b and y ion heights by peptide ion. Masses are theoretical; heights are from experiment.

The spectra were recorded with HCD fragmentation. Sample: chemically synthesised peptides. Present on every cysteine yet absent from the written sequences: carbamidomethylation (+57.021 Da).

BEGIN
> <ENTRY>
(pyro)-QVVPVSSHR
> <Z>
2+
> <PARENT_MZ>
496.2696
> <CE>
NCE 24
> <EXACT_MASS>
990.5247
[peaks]
  175.12/1 "y1"
  310.18/5 "b3"
  312.18/1 "y2"
  341.69/100 "y6^2+"
  391.22/8 "y7^2+"
  399.21/3 "y3"
  407.23/2 "b4"
  486.24/15 "y4"
  506.30/2 "b5"
  585.31/4 "y5"
  682.36/30 "y6"
END

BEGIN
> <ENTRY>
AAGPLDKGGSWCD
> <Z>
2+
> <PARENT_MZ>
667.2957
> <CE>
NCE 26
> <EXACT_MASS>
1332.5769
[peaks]
  143.08/18 "b2"
  200.10/13 "b3"
  297.16/2 "b4"
  410.24/10 "b5"
  525.27/9 "b6"
  567.19/7 "y4"
  567.75/79 "y10^2+"
  596.26/100 "y11^2+"
  631.78/14 "y12^2+"
  653.36/6 "b7"
  681.23/7 "y6"
  710.38/6 "b8"
  767.40/11 "b9"
  809.32/17 "y7"
  924.35/42 "y8"
  1037.44/18 "y9"
  1134.49/17 "y10"
  1191.51/25 "y11"
END

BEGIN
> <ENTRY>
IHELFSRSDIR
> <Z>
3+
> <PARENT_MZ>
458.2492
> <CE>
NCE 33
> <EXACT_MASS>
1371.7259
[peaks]
  175.12/17 "y1"
  251.15/24 "b2"
  288.20/45 "y2"
  367.20/1 "y6^2+"
  380.19/7 "b3"
  403.23/1 "y3"
  440.74/7 "y7^2+"
  490.26/6 "y4"
  497.28/36 "y8^2+"
  543.27/2 "b9^2+"
  561.80/100 "y9^2+"
  630.33/28 "y10^2+"
END

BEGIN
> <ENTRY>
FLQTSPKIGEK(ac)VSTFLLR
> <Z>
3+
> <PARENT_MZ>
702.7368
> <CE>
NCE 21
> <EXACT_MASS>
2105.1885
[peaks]
  175.12/4 "y1"
  261.16/24 "b2"
  288.20/3 "y2"
  368.72/2 "y6^2+"
  389.22/20 "b3"
  401.29/3 "y3"
  418.26/3 "y7^2+"
  490.27/8 "b4"
  503.31/7 "y8^2+"
  548.36/7 "y4"
  577.30/11 "b5"
  636.35/29 "b11^2+"
  649.40/11 "y5"
  685.89/23 "b12^2+"
  729.40/7 "b13^2+"
  736.44/47 "y6"
  765.46/71 "y13^2+"
  779.93/2 "b14^2+"
  808.97/38 "y14^2+"
  835.50/18 "y7"
  859.50/100 "y15^2+"
  910.00/3 "b16^2+"
  915.53/8 "b8"
  923.53/86 "y16^2+"
  966.55/3 "b17^2+"
  980.07/4 "y17^2+"
  1005.61/3 "y8"
  1101.59/3 "b10"
  1271.70/5 "b11"
END

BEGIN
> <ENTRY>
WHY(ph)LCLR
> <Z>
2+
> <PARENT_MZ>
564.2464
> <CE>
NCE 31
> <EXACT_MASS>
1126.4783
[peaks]
  175.12/12 "y1"
  288.20/3 "y2"
  324.15/30 "b2"
  448.23/6 "y3"
  471.21/100 "y6^2+"
  561.32/17 "y4"
  567.18/7 "b3"
  804.35/64 "y5"
  840.29/2 "b5"
  941.41/15 "y6"
END

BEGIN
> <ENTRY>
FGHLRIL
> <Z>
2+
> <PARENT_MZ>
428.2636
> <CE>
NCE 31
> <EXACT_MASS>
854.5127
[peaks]
  132.10/5 "y1"
  205.10/6 "b2"
  245.19/2 "y2"
  306.17/17 "b5^2+"
  326.22/100 "y5^2+"
  342.16/14 "b3"
  354.73/49 "y6^2+"
  362.72/4 "b6^2+"
  401.29/28 "y3"
  455.24/2 "b4"
  514.37/87 "y4"
  611.34/6 "b5"
  651.43/24 "y5"
  708.45/34 "y6"
END